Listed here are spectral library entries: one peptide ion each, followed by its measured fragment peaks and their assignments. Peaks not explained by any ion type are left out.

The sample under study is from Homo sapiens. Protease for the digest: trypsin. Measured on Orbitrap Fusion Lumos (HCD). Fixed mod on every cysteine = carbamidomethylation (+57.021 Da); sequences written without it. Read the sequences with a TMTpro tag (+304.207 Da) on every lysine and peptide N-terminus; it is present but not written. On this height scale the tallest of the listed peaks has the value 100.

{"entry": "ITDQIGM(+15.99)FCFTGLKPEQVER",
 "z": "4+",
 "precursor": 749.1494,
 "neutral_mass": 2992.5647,
 "peak_mz": [120.081,175.119,305.214,418.299,519.347,531.288,595.347,634.374,680.400,680.901,730.924,757.384,762.432,804.458,875.516,884.473,884.975,932.539,958.007,1079.573],
 "I": [31,19,19,37,16,11,19,39,21,23,39,59,100,40,30,34,43,29,31,16],
 "ann": ["immonium F","y1+","whole tag","b1+","b2+","y4+","y7++","b3+","y9++","y9++ isotope","y10++","y6+","b4+","y11++","b5+","y12++","y12++ isotope","b6+","y13++","b7+"]}
Posterior probability: 99%

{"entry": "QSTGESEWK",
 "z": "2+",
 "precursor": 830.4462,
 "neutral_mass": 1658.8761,
 "peak_mz": [305.215,405.279,433.274,451.321,520.306,621.354,637.400,678.375,766.443,807.418,821.442,853.475,894.449,995.497,1005.481,1023.492,1039.538,1140.585,1181.574,1209.573,1227.615],
 "I": [35,18,87,86,28,28,83,15,26,59,43,61,28,16,16,100,48,32,27,52,79],
 "ann": ["whole tag","a1+","b1+","y1+","b2+","b3+","y2+","b4+","y3+","b5+","precursor-H2O++","y4+","b6+","a7+","b7-H2O+","b7+","y6+","y7+","a8+","b8+","y8+"]}
Posterior probability: 99%